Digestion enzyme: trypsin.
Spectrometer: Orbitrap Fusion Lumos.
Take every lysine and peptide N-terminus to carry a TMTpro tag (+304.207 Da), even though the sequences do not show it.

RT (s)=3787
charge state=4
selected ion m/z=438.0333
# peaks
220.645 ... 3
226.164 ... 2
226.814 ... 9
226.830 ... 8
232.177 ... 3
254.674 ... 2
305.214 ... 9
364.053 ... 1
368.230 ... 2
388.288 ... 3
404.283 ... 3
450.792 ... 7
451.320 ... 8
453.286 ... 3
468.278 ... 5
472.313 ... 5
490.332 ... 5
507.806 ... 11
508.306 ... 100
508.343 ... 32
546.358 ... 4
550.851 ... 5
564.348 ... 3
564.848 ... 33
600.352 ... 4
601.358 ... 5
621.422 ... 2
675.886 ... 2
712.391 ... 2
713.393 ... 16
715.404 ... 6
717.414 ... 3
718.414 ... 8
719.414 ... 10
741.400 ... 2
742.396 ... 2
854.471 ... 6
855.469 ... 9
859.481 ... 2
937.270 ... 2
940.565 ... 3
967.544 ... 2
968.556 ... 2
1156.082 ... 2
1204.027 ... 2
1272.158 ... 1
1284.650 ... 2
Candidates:
* YKDLIGK - 75%
* YKDILGK - 20%
Neutral mass: 1748.104 Da
Ions assigned (best match): 226.164: y(1)^2+; 254.674: y(2)^2+; 305.214: tag ion; 450.792: b(2)^2+; 451.320: y(1); 468.278: b(1); 490.332: y(2)-H2O; 508.306: b(3)^2+; 508.343: y(2); 564.848: b(4)^2+; 621.422: y(3)